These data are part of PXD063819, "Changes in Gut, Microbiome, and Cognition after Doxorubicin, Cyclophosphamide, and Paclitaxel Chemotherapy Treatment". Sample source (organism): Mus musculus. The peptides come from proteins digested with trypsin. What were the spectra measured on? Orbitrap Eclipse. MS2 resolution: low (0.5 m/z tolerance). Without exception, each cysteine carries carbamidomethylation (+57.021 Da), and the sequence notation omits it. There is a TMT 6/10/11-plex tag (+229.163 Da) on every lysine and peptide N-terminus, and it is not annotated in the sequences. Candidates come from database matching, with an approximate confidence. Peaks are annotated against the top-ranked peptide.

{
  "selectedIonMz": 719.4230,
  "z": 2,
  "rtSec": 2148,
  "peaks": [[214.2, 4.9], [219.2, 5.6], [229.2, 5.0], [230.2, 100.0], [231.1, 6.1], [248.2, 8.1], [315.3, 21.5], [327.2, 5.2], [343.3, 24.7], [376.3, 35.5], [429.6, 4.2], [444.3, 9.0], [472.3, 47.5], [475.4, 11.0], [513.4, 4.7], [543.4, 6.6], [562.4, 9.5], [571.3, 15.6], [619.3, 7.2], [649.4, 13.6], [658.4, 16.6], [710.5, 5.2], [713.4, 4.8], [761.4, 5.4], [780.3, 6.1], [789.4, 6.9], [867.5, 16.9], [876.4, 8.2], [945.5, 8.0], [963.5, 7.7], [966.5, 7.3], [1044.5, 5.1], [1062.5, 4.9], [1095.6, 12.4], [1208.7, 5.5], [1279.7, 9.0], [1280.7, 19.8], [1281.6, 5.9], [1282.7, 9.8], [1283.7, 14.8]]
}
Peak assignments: y1 376.3; y2 475.4; y3 562.4; y4 649.4; y6 867.5; y7 966.5; y8 1095.6; b1 343.3; b2 472.3; b3 571.3; b4 658.4; b5 789.4; b6 876.4; b7 963.5; b8 1062.5; b7-H2O 945.5; b8-H2O 1044.5; a1 315.3; a2 444.3; a3 543.4; a5 761.4; precursor-H2O(2+) 710.5
Match: IEVSMSSVK
Chance of being right: 99%
Lower-ranked matches: none
Chemical formula: C57[13C]8H114N12[15N]2O19S
Theoretical neutral mass: 1436.8314 Da
Error: +0.0 ppm
Bonds covered: 8 of 8
Source protein: Galectin-3-binding protein (Lgals3bp, Q07797)
Position in protein: 217-225
Organism: Mus musculus
Measured neutral mass: 1436.831 Da